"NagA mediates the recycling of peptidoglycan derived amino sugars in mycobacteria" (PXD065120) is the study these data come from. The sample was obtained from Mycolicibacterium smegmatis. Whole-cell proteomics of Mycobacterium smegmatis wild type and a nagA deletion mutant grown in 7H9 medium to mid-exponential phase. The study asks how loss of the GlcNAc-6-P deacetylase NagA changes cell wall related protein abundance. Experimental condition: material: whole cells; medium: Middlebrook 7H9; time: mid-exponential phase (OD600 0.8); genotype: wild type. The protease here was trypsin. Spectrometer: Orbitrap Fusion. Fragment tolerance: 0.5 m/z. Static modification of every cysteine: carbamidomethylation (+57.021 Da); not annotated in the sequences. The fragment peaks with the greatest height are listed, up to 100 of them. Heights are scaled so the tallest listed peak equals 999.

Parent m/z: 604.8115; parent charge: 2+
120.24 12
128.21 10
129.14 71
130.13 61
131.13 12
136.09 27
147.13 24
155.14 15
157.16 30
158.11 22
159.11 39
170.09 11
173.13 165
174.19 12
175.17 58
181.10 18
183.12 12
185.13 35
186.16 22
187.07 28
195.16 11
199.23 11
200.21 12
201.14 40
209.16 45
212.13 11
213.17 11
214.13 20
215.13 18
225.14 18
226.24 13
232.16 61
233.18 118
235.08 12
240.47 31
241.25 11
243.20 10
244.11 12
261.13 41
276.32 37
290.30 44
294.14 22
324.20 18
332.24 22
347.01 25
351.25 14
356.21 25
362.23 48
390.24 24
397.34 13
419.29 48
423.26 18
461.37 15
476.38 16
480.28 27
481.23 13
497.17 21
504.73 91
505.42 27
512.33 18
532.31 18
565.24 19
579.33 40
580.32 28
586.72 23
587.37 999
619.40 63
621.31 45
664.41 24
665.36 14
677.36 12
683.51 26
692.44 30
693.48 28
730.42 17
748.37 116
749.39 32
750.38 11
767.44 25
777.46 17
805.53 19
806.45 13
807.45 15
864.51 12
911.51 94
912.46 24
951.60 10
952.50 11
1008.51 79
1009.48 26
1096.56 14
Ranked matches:
- TVPYESLSGGAK	99%
Formula: C53H85N13O19; Theoretical neutral mass: 1207.6085 Da; Matched intensity: 24%; Bond coverage: 7 of 11; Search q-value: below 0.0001; Observed mass: 1207.608 Da; Order taken from the database: T1-V2, S6-L7, G9-A11
Assignments: 147.13: y1 | 332.24: y4 | 419.29: y5 | 619.40: y7 | 748.37: y8 | 911.51: y9 | 1008.51: y10 | 504.73: y10²⁺ | 129.14: y1-H2O | 173.13: a2 | 136.09: immonium Y | 749.39: y8 M+1 | 912.46: y9 M+1 | 1009.48: y10 M+1